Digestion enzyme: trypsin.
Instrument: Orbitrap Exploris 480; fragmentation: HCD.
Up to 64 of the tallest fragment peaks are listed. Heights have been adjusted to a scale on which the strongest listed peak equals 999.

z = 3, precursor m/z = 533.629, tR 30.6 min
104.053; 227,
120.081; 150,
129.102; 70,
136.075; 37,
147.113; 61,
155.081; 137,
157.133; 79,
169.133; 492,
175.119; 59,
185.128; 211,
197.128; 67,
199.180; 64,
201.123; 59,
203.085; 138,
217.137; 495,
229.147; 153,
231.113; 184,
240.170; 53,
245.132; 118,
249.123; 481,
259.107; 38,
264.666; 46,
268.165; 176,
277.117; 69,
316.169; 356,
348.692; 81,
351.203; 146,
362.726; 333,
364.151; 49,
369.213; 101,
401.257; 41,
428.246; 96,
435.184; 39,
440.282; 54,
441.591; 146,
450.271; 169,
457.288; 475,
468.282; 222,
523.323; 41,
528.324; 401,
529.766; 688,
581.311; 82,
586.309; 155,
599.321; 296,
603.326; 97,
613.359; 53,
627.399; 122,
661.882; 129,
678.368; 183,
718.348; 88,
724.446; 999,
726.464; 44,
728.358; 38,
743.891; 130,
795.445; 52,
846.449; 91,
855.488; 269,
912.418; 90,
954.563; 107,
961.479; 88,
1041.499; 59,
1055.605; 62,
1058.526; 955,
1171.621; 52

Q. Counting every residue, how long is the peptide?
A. It has 15 residues.

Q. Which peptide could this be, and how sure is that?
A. EFPGLTVMPVAPGKR
Confidence in the match: very strong

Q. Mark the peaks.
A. M immonium 104.053; F immonium 120.081; y1 175.119; y4++ 229.147; a2 249.123; b2-H2O 259.107; y5++ 264.666; internal-PGL 268.165; b2 277.117; y7++ 362.726; internal-PGLT 369.213; y8++ 428.246; y13+++ 441.591; y4 457.288; internal-PGLTV 468.282; y5 528.324; internal-PGLTVM 599.321; y12++ 613.359; y6 627.399; y13++ 661.882; y7 724.446; y8 855.488; y9 954.563; y10 1055.605
Likely also present: IMALIPDKDWNGVK/3 at m/z 533.96, with y1 147.113; b2 245.132; b3 316.169; y5 603.326; y6 718.348; y7 846.449; y8 961.479; y9 1058.526